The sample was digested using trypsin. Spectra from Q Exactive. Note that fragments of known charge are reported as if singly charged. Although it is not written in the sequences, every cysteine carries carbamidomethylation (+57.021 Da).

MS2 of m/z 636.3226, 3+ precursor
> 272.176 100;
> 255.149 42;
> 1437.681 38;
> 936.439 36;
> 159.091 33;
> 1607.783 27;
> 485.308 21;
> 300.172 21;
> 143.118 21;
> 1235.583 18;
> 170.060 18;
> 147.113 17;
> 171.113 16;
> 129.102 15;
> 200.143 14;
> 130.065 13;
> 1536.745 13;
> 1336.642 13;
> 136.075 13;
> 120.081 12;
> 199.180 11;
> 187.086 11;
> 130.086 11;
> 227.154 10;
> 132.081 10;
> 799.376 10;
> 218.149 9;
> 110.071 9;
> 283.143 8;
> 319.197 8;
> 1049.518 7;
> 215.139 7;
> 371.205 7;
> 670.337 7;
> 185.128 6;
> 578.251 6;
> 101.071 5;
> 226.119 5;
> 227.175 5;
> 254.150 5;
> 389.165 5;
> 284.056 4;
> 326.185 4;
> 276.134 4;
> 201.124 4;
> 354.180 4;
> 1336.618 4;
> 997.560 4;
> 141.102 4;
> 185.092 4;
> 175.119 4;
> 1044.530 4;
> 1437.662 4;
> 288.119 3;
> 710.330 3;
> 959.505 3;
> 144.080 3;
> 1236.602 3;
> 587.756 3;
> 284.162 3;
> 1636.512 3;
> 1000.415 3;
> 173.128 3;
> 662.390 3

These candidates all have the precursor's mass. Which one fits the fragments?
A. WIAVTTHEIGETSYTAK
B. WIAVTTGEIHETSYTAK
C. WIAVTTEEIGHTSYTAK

Option: B; peptide: WIAVTTGEIHETSYTAK. The b and y ions that match come to 12 for A, 14 for B and 11 for C.

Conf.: confident, 99%
Peak assignments:
a2	272.18
y13	1437.68
y8	936.44
immonium W	159.09
y15	1607.78
b2	300.17
int AV-28	143.12
y11	1235.58
y1	147.11
int AV	171.11
y1-18	129.10
y14	1536.75
y12	1336.64
immonium Y	136.08
y1-17	130.09
y7	799.38
y2	218.15
immonium H	110.07
y3	319.20
y9	1049.52
b3	371.21
y6	670.34
int IA	185.13
int TTGE	389.17
y2-17	201.12
int TGE	288.12
y13-18(2+)	710.33